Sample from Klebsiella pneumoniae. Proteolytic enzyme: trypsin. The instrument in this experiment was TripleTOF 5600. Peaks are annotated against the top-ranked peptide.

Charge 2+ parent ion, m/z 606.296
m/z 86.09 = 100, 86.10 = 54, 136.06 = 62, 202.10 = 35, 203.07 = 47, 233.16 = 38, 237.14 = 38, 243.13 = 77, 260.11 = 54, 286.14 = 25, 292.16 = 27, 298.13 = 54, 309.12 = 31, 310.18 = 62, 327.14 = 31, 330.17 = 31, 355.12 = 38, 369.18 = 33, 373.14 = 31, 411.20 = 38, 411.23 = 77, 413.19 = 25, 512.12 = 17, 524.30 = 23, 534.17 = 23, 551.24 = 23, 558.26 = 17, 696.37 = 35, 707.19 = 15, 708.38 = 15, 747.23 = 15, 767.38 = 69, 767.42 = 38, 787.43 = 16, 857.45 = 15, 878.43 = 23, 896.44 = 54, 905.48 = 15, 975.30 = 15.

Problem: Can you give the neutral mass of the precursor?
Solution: 1210.577 Da, where the mass equals 2 times (m/z − 1.00728).

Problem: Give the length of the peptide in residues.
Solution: 11 residues in total.

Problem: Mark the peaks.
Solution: 310.18 y2 | 411.23 y3 | 524.30 y4 | 696.37 y6 | 767.38 y7 | 896.44 y8 | 203.07 b2 | 878.43 y8-H2O | 373.14 internal EAGD

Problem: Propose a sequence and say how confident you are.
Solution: DSIEAGDITYK - 99%

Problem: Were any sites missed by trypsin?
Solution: Zero.

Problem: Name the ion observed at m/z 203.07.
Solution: m/z 203.07 corresponds to b2, i.e. the first 2 residues (DS), charge 1+.